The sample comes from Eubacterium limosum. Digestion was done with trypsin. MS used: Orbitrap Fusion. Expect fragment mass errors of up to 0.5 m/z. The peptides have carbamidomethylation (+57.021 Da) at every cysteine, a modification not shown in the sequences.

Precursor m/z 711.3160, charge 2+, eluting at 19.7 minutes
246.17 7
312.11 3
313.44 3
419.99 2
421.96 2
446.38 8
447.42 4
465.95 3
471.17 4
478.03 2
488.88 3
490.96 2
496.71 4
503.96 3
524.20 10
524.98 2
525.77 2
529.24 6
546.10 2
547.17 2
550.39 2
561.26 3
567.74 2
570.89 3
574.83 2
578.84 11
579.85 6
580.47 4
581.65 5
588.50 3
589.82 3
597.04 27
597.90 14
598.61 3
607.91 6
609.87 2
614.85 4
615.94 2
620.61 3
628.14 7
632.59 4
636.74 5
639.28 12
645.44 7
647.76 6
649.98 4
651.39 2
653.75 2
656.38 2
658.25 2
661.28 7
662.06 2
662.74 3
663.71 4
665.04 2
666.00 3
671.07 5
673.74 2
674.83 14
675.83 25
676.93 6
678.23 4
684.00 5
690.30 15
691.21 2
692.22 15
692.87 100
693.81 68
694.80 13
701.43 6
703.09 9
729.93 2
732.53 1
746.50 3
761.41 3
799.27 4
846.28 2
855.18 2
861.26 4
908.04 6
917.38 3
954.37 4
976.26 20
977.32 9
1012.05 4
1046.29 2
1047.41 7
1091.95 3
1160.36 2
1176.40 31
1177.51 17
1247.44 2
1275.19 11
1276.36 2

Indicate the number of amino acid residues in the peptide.
Length: 12 residues.

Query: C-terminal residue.
Lysine (K)

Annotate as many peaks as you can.
246.17 y2; 446.38 y4; 524.20 b9²⁺; 529.24 b4-NH3; 561.26 y5; 661.28 b5; 690.30 y6; 691.21 y6 iso1; 703.09 p-NH3²⁺; 761.41 y7; 861.26 b7; 976.26 b8; 977.32 b8 iso1; 1047.41 b9; 1176.40 b10; 1177.51 b10 iso1

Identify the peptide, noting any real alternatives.
MEREDAEDAEVK
Chance of being right: 0.99

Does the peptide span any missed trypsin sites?
1 missed: after R3.

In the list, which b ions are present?
b5, b7, b8, b9 and b10.

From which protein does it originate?
Phasin family protein (B2M23_01605, A0AAC9QRB7), residues 101 to 112.

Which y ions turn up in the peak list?
y2, y4, y5, y6 and y7.